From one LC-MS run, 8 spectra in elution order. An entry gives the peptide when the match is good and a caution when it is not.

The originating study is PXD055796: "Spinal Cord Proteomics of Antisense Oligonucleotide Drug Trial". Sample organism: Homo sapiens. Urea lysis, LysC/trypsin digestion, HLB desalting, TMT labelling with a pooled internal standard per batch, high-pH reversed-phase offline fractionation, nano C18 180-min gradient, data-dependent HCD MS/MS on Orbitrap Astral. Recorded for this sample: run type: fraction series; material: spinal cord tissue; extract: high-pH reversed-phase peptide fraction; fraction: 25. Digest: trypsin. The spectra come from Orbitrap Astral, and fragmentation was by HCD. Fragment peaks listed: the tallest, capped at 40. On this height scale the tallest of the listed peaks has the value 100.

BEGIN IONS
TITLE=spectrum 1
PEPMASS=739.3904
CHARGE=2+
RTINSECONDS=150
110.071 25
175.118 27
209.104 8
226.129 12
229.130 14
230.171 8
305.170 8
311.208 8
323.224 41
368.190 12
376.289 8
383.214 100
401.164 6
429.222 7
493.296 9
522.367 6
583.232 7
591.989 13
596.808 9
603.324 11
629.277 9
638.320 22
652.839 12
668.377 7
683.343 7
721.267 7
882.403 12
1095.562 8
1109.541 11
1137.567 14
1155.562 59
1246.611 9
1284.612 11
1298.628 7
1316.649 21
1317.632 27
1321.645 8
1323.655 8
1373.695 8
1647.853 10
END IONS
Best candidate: (tmtpro)-LATASTMDHAR [0.40]
What each peak is:
immonium H: 110.071
y1: 175.118
y2-NH3: 229.130
y3: 383.214
y5: 629.277
b8: 1095.562

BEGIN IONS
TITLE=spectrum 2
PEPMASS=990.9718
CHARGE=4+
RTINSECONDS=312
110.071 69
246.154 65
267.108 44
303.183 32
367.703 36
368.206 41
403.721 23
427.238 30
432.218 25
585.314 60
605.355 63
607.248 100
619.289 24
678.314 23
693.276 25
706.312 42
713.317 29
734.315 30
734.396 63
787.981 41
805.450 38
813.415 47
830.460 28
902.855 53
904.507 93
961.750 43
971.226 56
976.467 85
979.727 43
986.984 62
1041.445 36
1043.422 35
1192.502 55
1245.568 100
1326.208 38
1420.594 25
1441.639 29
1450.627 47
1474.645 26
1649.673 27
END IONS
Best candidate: (tmtpro)-AGTAEAVIPEN(deam)HEVLAGPDEHPQDTDARDADGEAR isolated at M+2 [0.40]; (tmtpro)-AGTAEAVIPENHEVLAGPDEHPQ(deam)DTDARDADGEAR isolated at M+2 [0.15]
What each peak is for the leading candidate:
immonium H: 110.071
y2: 246.154
y4: 432.218
b4: 605.355
b5: 734.396
b6: 805.450
b7: 904.507

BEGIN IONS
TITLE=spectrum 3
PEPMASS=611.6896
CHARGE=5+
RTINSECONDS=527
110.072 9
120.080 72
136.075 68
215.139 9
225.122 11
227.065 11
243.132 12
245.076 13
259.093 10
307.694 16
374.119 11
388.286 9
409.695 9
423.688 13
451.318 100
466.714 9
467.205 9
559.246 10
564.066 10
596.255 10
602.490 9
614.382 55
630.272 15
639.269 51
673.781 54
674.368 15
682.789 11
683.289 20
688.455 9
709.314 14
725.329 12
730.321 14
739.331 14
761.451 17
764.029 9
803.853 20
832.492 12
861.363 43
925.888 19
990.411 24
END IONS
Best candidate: (tmtpro)-EC(cam)DHSQTDSLEDEEIEAFYK(tmtpro) isolated at M+1 [0.99]
What each peak is:
immonium H: 110.072
immonium F: 120.080
immonium Y: 136.075
internal-LE-CO: 215.139
internal-LE-H2O: 225.122
internal-ED-H2O: 227.065
internal-LE: 243.132
internal-ED: 245.076
internal-EE: 259.093
y2^2: 307.694
internal-EDE: 374.119
b4^2: 423.688
y1: 451.318
b5^2: 467.205
y2: 614.382
b8-H2O^2: 630.272
b8^2: 639.269
b9-H2O^2: 673.781
b9^2: 682.789
b9^2 M+1: 683.289
b3: 709.314
b10-H2O^2: 730.321
b10^2: 739.331
y3: 761.451
b11^2: 803.853
y4: 832.492
b12^2: 861.363
b13^2: 925.888
b14^2: 990.411

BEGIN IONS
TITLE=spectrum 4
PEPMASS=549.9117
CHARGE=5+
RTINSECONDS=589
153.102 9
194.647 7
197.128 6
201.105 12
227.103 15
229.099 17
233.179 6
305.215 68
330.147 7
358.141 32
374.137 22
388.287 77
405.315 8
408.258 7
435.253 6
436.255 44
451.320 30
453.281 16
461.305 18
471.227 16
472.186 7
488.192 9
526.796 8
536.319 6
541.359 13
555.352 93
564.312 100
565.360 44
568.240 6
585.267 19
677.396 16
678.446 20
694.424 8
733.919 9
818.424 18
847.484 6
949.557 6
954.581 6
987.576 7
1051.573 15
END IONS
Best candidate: (tmtpro)-MQLK(tmtpro)PMEINPEM(ox)LNK(tmtpro) isolated at M+1 [0.95]
What each peak is:
internal-PM-CO: 201.105
internal-PE: 227.103
internal-PM: 229.099
tag ion: 305.215
internal-PME: 358.141
internal-PEM(ox): 374.137
a1: 408.258
b1: 436.255
y1: 451.320
internal-PMEI: 471.227
a2: 536.319
b4^2: 555.352
b2: 564.312
y2: 565.360
internal-PMEIN: 585.267
b3: 677.396
y3: 678.446
b7^2: 733.919
y11^2: 818.424
b9^2: 847.484
y6-CH4SO: 987.576
y6: 1051.573

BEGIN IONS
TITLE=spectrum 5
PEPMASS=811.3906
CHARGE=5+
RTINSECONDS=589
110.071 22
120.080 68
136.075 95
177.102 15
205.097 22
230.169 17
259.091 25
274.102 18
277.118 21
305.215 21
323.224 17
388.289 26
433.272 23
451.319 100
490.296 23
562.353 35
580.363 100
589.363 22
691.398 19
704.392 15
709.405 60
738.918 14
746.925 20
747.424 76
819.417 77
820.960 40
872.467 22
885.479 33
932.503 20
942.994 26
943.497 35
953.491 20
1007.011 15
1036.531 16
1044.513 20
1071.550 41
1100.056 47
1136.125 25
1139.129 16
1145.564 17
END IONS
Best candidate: (tmtpro)-QGVDDIEK(tmtpro)FEDEGAGFEESSETGDYEEK(tmtpro) isolated at M+1 [0.99]
What each peak is:
immonium F: 120.080
immonium Y: 136.075
internal-GF-CO: 177.102
internal-GF: 205.097
internal-EE: 259.091
internal-TGD: 274.102
internal-FE: 277.118
tag ion: 305.215
b1: 433.272
y1: 451.319
b2: 490.296
y2-H2O: 562.353
y2: 580.363
b3: 589.363
y3-H2O: 691.398
b4: 704.392
y3: 709.405
b8-NH3^2: 738.918
b8^2: 747.424
b5: 819.417
b9^2: 820.960
y4: 872.467
b10^2: 885.479
b6: 932.503
b11^2: 942.994
b11^2 M+1: 943.497
y6: 1044.513
b14^2: 1071.550
b15^2: 1100.056
y7: 1145.564

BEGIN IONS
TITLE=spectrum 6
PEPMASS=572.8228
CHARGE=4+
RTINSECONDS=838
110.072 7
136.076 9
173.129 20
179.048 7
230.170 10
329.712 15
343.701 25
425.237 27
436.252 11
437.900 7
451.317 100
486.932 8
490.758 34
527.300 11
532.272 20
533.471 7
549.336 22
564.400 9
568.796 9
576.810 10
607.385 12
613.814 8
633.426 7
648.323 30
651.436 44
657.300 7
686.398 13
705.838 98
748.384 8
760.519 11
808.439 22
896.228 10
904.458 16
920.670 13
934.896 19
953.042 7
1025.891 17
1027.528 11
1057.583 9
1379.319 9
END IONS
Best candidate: (tmtpro)-MLHYMTVDDLLSLK(tmtpro) isolated at M+1 [0.99]
What each peak is:
immonium H: 110.072
immonium Y: 136.076
b3^2: 343.701
b4^2: 425.237
b1: 436.252
y1: 451.317
b5^2: 490.758
b6-H2O^2: 532.272
b2: 549.336
y2: 564.400
y3-H2O: 633.426
b8^2: 648.323
y3: 651.436
b3: 686.398
b9^2: 705.838

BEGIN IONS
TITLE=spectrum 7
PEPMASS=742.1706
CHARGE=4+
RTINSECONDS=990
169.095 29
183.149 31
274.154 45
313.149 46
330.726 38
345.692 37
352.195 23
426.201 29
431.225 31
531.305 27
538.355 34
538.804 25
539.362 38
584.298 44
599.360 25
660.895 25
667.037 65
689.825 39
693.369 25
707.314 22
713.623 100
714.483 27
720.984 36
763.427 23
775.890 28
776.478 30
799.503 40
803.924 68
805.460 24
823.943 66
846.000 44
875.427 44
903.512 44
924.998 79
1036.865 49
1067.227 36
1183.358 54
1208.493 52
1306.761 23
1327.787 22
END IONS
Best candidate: (tmtpro)-EATSIPGFPAEGAIPLPVDFLSK(tmtpro) isolated at M+1 [0.40]
What each peak is:
y2: 538.355
y2 M+1: 539.362
b4: 693.369
b6: 903.512

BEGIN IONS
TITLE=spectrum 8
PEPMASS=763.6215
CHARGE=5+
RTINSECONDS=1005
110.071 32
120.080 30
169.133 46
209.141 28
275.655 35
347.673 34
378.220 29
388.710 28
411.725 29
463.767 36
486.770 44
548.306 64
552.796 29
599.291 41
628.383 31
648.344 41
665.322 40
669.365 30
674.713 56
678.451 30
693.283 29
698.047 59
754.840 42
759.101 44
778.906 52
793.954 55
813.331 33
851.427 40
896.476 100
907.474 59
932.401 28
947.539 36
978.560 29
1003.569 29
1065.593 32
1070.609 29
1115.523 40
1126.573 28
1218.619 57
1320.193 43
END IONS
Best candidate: (tmtpro)-QDLDPVMDLLALYQGHLANFPDIIHVQK(tmtpro) isolated at M+2 [0.40]
What each peak is:
immonium H: 110.071
immonium F: 120.080
b2: 548.306
y3: 678.451
b8: 1218.619
b21-NH3^2: 1320.193